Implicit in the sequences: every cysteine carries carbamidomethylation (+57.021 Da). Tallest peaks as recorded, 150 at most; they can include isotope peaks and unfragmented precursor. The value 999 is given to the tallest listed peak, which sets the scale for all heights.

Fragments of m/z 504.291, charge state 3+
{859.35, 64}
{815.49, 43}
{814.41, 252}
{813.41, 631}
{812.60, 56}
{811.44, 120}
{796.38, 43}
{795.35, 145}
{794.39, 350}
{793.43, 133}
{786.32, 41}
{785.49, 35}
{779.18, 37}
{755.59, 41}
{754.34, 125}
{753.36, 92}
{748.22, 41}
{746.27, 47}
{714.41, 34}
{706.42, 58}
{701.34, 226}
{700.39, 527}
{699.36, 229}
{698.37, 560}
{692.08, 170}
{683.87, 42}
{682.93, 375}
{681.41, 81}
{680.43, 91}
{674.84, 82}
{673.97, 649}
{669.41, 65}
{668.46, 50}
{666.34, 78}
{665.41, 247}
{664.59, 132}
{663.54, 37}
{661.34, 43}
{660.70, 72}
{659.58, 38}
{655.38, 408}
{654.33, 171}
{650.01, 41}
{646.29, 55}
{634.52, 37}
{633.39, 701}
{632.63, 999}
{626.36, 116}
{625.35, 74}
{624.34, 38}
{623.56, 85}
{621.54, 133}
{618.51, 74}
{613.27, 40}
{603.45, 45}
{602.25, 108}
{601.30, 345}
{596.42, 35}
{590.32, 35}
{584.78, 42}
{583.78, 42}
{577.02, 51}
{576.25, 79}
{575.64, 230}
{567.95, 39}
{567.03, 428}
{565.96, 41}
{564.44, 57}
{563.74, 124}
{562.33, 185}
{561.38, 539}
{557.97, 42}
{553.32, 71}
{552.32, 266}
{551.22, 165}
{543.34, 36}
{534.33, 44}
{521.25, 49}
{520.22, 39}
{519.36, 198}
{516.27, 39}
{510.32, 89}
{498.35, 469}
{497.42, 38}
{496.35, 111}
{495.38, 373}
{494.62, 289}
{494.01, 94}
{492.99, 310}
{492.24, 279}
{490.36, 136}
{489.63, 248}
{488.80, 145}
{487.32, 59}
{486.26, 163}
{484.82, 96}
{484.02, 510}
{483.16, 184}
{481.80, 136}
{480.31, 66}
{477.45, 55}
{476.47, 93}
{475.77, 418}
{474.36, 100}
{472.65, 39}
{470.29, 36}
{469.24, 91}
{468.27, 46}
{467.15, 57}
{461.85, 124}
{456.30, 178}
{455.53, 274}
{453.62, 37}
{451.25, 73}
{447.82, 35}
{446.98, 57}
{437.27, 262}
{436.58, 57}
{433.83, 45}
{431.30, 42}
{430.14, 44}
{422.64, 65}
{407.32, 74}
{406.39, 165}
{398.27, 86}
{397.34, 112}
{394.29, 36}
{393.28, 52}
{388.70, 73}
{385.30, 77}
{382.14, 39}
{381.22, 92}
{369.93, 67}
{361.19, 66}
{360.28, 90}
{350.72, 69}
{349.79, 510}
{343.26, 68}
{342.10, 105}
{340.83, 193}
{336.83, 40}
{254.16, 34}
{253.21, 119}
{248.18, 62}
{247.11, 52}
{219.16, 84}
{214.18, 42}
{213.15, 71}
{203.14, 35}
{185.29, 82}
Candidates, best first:
#1 LRDSEVLHSLLTK - 99%
Modifications: none
Theoretical neutral mass: 1509.8515 Da
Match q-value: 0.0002
Species: Ceratopteris richardii
Measured neutral mass: 1509.851 Da
Residues whose order the peaks leave open: L1-R2, S4-E5
Assignments: 248.18: y(2) | 253.21: b(2)-NH3 | 349.79: y(6) 2+ | 385.30: b(3) | 406.39: y(7) 2+ | 474.36: y(4) | 475.77: b(8) 2+ | 498.35: prec-H2O 3+ | 519.36: b(9) 2+ | 561.38: y(5) | 562.33: y(5) 13C | 563.74: y(10) 2+ | 601.30: b(5) | 602.25: b(5) 13C | 621.54: y(11) 2+ | 632.63: b(11) 2+ | 682.93: b(12) 2+ | 698.37: y(6) | 700.39: b(6) | 701.34: b(6) 13C | 811.44: y(7) | 812.60: y(7) 13C | 813.41: b(7) | 814.41: b(7) 13C

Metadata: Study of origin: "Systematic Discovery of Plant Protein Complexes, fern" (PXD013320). The sample material stems from Ceratopteris richardii. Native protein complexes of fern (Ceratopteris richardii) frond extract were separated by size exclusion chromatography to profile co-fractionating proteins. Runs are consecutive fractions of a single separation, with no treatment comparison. Sample details: run type: fraction series; material: frond extract; extract: native extract, size exclusion chromatography. Digested with trypsin. Mass spectrometer used: Orbitrap Fusion. Fragment m/z values are accurate only to about 0.5.